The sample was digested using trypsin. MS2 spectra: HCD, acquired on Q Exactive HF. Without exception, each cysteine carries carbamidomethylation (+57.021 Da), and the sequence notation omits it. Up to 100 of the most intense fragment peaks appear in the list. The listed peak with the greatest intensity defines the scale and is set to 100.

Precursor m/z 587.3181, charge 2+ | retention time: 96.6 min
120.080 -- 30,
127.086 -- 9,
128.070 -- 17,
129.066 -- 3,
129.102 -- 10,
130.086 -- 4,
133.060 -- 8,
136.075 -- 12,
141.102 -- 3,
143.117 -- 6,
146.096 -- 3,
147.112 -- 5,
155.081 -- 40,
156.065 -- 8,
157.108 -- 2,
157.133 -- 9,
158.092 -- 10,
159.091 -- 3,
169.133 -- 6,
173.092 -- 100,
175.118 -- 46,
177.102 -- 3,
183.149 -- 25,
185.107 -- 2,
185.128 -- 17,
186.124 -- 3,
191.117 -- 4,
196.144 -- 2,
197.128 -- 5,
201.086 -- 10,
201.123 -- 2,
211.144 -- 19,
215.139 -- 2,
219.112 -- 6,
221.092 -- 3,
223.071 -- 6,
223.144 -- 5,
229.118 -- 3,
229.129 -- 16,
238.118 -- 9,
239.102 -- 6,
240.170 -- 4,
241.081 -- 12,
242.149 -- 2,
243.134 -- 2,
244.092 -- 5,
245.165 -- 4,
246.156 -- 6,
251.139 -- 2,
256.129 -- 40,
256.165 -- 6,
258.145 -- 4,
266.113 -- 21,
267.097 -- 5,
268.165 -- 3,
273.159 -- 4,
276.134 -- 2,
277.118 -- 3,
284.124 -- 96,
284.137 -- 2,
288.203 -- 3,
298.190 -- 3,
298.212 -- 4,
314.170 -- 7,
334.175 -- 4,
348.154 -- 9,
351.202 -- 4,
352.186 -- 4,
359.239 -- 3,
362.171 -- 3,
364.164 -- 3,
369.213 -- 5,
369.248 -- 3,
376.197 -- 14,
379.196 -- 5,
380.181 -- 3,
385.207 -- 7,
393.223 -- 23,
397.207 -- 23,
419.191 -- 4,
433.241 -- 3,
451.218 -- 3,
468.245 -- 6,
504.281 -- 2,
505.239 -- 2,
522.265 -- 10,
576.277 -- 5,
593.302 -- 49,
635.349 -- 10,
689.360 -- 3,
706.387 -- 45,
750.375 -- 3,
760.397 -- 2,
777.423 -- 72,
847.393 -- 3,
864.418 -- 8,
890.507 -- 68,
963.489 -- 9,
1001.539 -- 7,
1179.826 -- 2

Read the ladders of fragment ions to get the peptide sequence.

Converting the precursor at m/z 587.3181 (2+) to neutral mass gives 1172.622 Da.

Start at 19.018 (water plus a proton) and follow the y series from the C-terminus:
y1 175.118: +156.100 = R
y2 246.156: +71.038 = A
y3 393.223: +147.067 = F
y4 522.265: +129.042 = E
y5 593.302: +71.037 = A
y6 706.387: +113.085 = L/I
y7 777.423: +71.036 = A
y8 890.507: +113.084 = L/I
End of the y ladder to MH+: 283.12 = possibly P + W (order not shown)

b series read N-terminus first; origin at a proton (1.007):
b1 156.065: +155.058 = E with the terminal +26.02
b2 284.124: +128.059 = Q
b3 397.207: +113.083 = L/I
b4 468.245: +71.038 = A

[Delta:H(2)C(2)]-EQLAIAEFAR matches; calculated mass 1172.619 Da. The mass differences alone cannot distinguish L from I.

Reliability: 0.90
Interpreted peaks: y1+ (175.12); y2+ (246.16); y3+ (393.22); y4+ (522.27); y5+ (593.30); y6+ (706.39); y7+ (777.42); y8+ (890.51); b1+ (156.07); b2+ (284.12); b3+ (397.21); b4+ (468.25); y1-H2O+ (157.11); y1-NH3+ (158.09); y2-NH3+ (229.13); y3-NH3+ (376.20); y4-NH3+ (505.24); y5-NH3+ (576.28); y6-NH3+ (689.36); y7-NH3+ (760.40); y9-NH3+ (1001.54); b2-H2O+ (266.11); b2-NH3+ (267.10); b3-H2O+ (379.20); b3-NH3+ (380.18); b4-NH3+ (451.22); a1+ (128.07); a2+ (256.13); a3+ (369.21); int(LA-CO) (157.13); int(AE-CO) (173.09); int(LA) (185.13); int(FA-CO) (191.12); int(AE) (201.09); int(FA) (219.11); int(QL) (242.15); int(AIA) (256.17); int(EF) (277.12); int(LAI) (298.21); int(IAE) (314.17); int(AEF) (348.15); int(LAIA) (369.25); int(AIAE) (385.21); int(AEFA) (419.19); imm F (120.08)